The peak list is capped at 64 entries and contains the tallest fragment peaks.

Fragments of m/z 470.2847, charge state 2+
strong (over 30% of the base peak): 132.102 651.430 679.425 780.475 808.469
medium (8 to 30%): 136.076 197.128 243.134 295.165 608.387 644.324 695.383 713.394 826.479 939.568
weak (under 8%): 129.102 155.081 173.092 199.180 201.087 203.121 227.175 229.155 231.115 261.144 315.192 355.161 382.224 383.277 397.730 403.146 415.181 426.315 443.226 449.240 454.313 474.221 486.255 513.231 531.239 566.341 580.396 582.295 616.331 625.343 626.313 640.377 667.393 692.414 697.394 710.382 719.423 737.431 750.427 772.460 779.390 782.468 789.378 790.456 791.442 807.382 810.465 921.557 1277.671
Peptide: LLRAPGAEL
How sure: 0.99
Theoretical neutral mass: 938.5549 Da; Matched intensity: 72%; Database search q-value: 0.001; Protein match: Mitochondrial cardiolipin hydrolase (PLD6, Q8N2A8); Precursor neutral mass: 938.555 Da; Residues the ladder does not order: P5-G6
Annotated peaks:
y1	132.10
int. PG	155.08
int. AE-CO	173.09
a2	199.18
int. AE	201.09
b2	227.18
y2-H2O	243.13
y2	261.14
int. PGAE	355.16
b3	383.28
a4	426.32
b4	454.31
y5	486.26
a6	580.40
b6	608.39
a7	651.43
b7	679.43
y7-H2O	695.38
y7	713.39
a8	780.48
b8-H2O	790.46
b8-NH3	791.44
b8	808.47
y8	826.48
p	939.57

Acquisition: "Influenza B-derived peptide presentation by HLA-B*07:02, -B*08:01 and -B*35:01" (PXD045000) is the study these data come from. Sample origin: Homo sapiens. Recorded for this sample: strain: C1R.B*07:02; material: B-lymphoblastoid cells; genotype: transfected with HLA-B*07:02; treatment: uninfected; extract: HLA class I peptides immunopurified with W6/32 antibody; fraction: pool 7. Digestion: none; peptides measured without protease treatment. For these measurements the instrument was Q Exactive.